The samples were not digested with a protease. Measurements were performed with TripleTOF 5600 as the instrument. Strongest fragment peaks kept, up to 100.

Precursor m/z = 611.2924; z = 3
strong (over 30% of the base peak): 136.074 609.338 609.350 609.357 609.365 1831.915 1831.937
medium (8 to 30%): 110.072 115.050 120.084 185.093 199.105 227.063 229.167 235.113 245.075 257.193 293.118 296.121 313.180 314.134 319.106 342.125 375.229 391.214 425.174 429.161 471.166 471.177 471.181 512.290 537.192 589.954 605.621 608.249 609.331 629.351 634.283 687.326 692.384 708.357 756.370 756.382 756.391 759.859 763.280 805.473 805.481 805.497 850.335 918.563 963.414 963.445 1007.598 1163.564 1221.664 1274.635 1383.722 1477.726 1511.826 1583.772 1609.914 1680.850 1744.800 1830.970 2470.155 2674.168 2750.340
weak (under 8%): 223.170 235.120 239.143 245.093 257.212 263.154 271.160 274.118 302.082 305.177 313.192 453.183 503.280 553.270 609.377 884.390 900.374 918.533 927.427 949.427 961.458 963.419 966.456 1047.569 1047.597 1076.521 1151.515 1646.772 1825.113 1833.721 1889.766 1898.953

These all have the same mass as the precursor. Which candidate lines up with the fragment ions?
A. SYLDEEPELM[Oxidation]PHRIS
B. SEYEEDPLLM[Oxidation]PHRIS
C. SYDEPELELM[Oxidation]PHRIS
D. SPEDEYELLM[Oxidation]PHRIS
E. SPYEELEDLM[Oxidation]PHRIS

The answer is SPEDEYELLM[Oxidation]PHRIS, option D. For the b and y ions, the match counts are 7 for A, 6 for B, 6 for C, 11 for D and 7 for E.

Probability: 0.99
Annotated peaks: immonium H at 110.072, immonium Y at 136.074, b2 at 185.093, b3-H2O at 296.121, y5 2+ at 305.177, b3 at 314.134, y3 at 375.229, b4 at 429.161, y4 at 512.290, prec-CH4SO 3+ at 589.954, prec-NH3 3+ at 605.621, y5 at 609.350, y6-CH4SO at 692.384, y6 at 756.382, y12 2+ at 759.859, int. PEDEYE at 763.280, y9-CH4SO at 1047.597, y10 at 1274.635, y13-CH4SO at 1583.772, y14 at 1744.800